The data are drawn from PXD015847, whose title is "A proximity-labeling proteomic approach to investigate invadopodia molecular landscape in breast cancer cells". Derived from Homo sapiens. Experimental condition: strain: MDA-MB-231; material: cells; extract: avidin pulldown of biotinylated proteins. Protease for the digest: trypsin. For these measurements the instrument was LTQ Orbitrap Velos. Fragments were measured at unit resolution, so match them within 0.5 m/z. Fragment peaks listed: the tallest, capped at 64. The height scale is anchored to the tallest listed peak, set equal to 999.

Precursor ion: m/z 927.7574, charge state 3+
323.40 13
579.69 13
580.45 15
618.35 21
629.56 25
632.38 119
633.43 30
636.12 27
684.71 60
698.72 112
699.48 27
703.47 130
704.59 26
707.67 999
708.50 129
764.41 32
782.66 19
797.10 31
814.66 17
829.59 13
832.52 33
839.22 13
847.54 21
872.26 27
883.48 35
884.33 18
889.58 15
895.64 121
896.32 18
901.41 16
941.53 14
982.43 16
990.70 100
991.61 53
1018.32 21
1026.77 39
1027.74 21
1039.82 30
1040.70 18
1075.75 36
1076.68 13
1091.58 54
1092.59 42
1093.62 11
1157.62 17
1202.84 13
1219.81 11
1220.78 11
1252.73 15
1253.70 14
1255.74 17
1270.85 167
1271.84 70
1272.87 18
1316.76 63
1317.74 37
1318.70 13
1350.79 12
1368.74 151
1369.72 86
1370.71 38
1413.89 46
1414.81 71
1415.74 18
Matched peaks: 632.38 (y6+); 633.43 (y6+ 13C); 636.12 (b13-H3PO4++); 698.72 (y14-H2O++); 703.47 (y7+); 704.59 (y7+ 13C); 707.67 (y14++); 797.10 (b16-H3PO4++); 832.52 (y8+); 847.54 (b17-H3PO4++); 872.26 (y17++); 990.70 (y10+); 1026.77 (b21-H3PO4++); 1091.58 (y11+); 1157.62 (b12-H3PO4+); 1270.85 (b13-H3PO4+); 1271.84 (b13-H3PO4+ 13C); 1316.76 (y13+); 1317.74 (y13+ 13C); 1368.74 (b13+); 1369.72 (b13+ 13C); 1413.89 (y14+)
Candidate peptides:
  GGLKGSKS[Phospho]EDSELPPQTASEAPSEGSR 40%
  GGLKGS[Phospho]KSEDSELPPQTASEAPSEGSR 25%
  GGLKGSKSEDS[Phospho]ELPPQTASEAPSEGSR 15%